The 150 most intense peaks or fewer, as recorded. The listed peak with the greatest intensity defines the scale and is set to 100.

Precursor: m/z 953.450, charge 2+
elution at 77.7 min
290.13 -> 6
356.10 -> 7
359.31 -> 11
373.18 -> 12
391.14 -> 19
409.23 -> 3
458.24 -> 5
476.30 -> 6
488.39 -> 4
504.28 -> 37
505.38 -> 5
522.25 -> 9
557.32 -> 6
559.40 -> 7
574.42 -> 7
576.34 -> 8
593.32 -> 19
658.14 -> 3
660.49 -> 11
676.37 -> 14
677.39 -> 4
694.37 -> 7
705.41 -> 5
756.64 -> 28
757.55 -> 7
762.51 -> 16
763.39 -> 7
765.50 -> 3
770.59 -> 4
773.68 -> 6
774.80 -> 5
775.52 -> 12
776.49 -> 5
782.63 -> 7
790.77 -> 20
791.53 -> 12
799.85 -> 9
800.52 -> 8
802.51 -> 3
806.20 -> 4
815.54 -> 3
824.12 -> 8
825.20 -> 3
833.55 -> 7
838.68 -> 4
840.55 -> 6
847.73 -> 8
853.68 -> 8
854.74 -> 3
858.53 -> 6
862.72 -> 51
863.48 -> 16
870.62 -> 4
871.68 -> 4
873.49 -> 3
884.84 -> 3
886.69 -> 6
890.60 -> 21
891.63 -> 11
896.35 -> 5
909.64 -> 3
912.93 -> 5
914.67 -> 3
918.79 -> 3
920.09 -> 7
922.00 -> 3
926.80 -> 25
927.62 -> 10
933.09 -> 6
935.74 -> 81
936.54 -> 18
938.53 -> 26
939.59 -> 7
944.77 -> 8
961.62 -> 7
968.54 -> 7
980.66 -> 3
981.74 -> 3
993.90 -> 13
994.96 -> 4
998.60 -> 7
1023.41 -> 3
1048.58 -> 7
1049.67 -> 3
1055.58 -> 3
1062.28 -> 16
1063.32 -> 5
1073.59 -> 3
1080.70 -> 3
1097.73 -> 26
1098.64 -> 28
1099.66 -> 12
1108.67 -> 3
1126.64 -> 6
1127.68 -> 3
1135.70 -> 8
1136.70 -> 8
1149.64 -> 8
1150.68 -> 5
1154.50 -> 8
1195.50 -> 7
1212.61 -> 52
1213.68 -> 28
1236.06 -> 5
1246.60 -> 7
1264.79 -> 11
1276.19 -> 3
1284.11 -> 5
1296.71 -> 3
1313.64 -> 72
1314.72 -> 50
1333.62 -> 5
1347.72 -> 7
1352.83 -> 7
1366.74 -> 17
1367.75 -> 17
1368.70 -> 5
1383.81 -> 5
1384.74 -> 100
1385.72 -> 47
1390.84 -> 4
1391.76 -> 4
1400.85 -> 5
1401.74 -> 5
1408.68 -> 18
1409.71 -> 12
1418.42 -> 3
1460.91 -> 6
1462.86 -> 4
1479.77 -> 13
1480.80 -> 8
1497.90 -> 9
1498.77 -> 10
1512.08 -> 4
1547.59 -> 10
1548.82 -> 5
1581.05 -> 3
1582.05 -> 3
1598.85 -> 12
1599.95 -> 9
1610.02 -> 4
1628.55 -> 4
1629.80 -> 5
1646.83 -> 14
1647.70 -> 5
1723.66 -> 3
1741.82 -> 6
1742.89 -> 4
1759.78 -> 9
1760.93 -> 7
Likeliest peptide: [Carbamidomethyl]-YSTIATNC[Carbamidomethyl]YDTAEVIK (60%)
Neutral mass: 1904.885 Da
Fragment assignments: b2-H2O+ 290.13, y3+ 359.31, b3-H2O+ 391.14, b3+ 409.23, y4+ 488.39, b4-H2O+ 504.28, b4-H2O+ 13C 505.38, b4+ 522.25, y5+ 559.40, b5+ 593.32, y6+ 660.49, b6-H2O+ 676.37, b6+ 694.37, y7+ 775.52, y7+ 13C 776.49, y14++ 799.85, y8+ 938.53, y8+ 13C 939.59, b8+ 968.54, y9+ 1098.64, y9+ 13C 1099.66, y10+ 1212.61, y10+ 13C 1213.68, b10+ 1246.60, y11-NH3+ 1296.71, y11+ 1313.64, y11+ 13C 1314.72, b11+ 1347.72, y12-H2O+ 1366.74, y12-NH3+ 1367.75, y12-NH3+ 13C 1368.70, y12+ 1384.74, y12+ 13C 1385.72, y13-H2O+ 1479.77, y13-H2O+ 13C 1480.80, y13+ 1497.90, y13+ 13C 1498.77, b13+ 1547.59, y14+ 1598.85, y14+ 13C 1599.95, b14-NH3+ 1629.80, b14+ 1646.83, b14+ 13C 1647.70, b15-H2O+ 1741.82, b15+ 1759.78, b15+ 13C 1760.93

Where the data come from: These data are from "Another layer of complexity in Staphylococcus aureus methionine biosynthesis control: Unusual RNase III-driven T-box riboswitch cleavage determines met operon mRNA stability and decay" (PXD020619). The biological material was derived from Staphylococcus aureus subsp. aureus str. Newman. The study examines how a T-box riboswitch and RNase III/RNase J-mediated RNA decay control the methionine biosynthesis operon metICFE-mdh in Staphylococcus aureus. For proteomics, bacteria grown in chemically defined medium without methionine were given methionine and sampled over time, both for label-free protein quantification and for protein half-life determination by a SILAC-style heavy/light arginine and lysine medium switch. Conditions of this sample: strain: Newman; material: cells; medium: chemically defined medium without methionine; treatment: methionine addition after methionine deprivation; dose: 10 mM methionine; time: 60 min after methionine addition; method: Orbitrap Elite, label-free. Peptides were produced with trypsin as the protease. Fragmentation was carried out by CID. Fragment m/z values are accurate only to about 0.5.